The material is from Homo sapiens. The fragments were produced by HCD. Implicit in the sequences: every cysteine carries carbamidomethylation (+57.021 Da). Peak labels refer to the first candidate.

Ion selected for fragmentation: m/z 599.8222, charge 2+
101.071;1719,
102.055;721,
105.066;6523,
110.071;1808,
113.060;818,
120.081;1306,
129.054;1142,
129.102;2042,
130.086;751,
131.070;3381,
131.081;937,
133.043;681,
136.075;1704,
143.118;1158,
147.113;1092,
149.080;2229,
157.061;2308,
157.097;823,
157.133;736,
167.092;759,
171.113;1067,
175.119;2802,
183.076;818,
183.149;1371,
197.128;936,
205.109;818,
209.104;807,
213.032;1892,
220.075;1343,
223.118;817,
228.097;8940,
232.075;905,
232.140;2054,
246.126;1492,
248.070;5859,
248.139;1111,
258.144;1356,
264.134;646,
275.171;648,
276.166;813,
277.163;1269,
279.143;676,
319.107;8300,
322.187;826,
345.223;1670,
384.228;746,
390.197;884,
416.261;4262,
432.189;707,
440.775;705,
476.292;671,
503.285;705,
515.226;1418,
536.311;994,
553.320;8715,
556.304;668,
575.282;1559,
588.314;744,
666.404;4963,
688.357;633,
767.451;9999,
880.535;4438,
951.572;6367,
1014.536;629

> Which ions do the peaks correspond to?
ion	m/z
H immonium	110.071
C(cam) immonium	133.043
internal-IG-CO	143.118
internal-IG	171.113
y1	175.119
internal-HA	209.104
a2	220.075
internal-CA	232.075
y2	232.140
b2	248.070
y5++	277.163
b3	319.107
internal-IHA	322.187
y3	345.223
y7++	384.228
y4	416.261
b4	432.189
y8++	440.775
y9++	476.292
b5-H2O	515.226
y5	553.320
y10++	556.304
y6	666.404
y7	767.451
y8	880.535
y9	951.572

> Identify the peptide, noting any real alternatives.
1) SCALTIHAIGR (0.99)

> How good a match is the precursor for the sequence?
The computed m/z is 599.8217; the error is therefore +0.9 ppm.

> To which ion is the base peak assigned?
m/z 767.451 represents y7, namely the last 7 residues (TIHAIGR), charge 1+.